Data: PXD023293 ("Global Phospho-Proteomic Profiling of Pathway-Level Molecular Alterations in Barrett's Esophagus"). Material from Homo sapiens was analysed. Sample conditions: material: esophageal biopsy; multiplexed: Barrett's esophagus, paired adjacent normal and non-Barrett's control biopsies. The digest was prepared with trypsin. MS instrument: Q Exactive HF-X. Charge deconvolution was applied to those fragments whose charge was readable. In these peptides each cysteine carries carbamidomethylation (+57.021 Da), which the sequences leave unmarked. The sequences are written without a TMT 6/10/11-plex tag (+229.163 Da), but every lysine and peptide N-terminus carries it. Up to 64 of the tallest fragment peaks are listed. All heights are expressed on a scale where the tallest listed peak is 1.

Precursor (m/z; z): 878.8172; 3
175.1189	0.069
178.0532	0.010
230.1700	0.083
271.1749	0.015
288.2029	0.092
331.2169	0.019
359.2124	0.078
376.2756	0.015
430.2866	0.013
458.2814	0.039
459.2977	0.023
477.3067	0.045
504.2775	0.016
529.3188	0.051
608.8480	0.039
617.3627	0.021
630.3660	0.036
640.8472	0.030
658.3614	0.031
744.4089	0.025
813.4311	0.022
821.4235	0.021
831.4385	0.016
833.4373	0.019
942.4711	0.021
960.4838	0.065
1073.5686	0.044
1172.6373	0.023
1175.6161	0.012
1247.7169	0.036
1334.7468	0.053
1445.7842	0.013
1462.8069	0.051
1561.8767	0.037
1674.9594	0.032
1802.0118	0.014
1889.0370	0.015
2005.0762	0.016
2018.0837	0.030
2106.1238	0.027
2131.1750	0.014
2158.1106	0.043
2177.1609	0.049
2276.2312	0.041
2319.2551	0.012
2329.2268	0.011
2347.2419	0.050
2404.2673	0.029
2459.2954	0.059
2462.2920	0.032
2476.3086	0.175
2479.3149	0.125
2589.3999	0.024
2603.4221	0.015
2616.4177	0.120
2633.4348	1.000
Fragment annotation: 175.1189 (y1), 288.2029 (y2), 504.2775 (y4), 617.3627 (y5), 833.4373 (y7), 1247.7169 (y9), 1334.7468 (y10), 1462.8069 (y11), 1561.8767 (y12), 1674.9594 (y13), 2005.0762 (y16), 2106.1238 (y17), 2177.1609 (y18), 2276.2312 (y19), 359.2124 (b1), 458.2814 (b2), 529.3188 (b3), 630.3660 (b4), 744.4089 (b5), 831.4385 (b6), 960.4838 (b7), 1073.5686 (b8), 1172.6373 (b9), 1802.0118 (b13), 1889.0370 (b14), 2018.0837 (b15), 2131.1750 (b16), 2347.2419 (b18), 271.1749 (y2-NH3), 1445.7842 (y11-NH3), 813.4311 (b6-H2O), 942.4711 (b7-H2O), 2329.2268 (b18-H2O), 331.2169 (a1), 430.2866 (a2), 2319.2551 (a18), 230.1700 (cleaved tag)
Proposed peptides:
- EVATNSELVQSGKSEISELR (99%)
Modifications: only the fixed ones
Precursor mass error: +0.8 ppm
Explained intensity: 41%
Cleavages seen: 17 of 19
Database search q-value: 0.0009
Observed mass: 2633.430 Da
Residues the ladder does not order: G12-K13, S17-E18